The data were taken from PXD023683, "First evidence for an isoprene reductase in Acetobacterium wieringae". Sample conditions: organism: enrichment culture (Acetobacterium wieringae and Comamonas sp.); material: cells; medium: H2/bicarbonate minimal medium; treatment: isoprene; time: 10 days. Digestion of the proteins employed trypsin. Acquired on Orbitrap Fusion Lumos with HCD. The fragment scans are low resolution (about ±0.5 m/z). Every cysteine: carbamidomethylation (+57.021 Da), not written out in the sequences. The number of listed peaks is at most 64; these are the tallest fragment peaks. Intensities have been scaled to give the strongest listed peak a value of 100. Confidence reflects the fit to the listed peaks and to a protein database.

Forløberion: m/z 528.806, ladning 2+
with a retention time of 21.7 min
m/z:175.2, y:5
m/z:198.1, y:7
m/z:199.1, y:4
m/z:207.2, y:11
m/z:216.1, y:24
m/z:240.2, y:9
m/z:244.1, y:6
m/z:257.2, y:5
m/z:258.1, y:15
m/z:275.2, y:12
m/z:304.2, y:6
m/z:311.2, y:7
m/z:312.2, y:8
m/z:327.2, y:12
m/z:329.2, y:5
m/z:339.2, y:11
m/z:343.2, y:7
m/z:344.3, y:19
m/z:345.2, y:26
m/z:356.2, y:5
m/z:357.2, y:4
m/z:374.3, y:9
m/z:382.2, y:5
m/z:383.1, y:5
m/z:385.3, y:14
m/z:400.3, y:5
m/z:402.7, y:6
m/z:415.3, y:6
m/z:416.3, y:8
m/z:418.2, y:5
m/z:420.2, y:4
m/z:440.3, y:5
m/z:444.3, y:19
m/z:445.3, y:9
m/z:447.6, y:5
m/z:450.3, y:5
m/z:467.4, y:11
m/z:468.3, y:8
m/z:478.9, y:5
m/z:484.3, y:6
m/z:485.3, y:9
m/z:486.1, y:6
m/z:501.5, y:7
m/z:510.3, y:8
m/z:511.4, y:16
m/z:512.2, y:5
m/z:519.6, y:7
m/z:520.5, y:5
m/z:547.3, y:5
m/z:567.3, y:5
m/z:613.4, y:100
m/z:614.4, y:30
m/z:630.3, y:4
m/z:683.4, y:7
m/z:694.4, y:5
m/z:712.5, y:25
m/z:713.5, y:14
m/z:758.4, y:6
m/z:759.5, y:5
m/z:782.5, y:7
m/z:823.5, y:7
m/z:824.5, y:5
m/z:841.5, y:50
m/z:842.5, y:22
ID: SKEVPAAVQK - high, 99%
Modified residues: none
Formula: C46H81N13O15
Calculated monoisotopic mass: 1055.5975 Da
Explained intensity: 59%
Peak annotations:
b2-H2O 198.1
b2 216.1
y2-H2O 257.2
y2-NH3 258.1
y2 275.2
b3-H2O 327.2
b3 345.2
y3 374.3
a4 416.3
b4 444.3
y4 445.3
y9^2 485.3
y6 613.4
y6 isotope 614.4
b7 683.4
y7 712.5
y7 isotope 713.5
b8 782.5
y8-H2O 823.5
y8 841.5
y8 isotope 842.5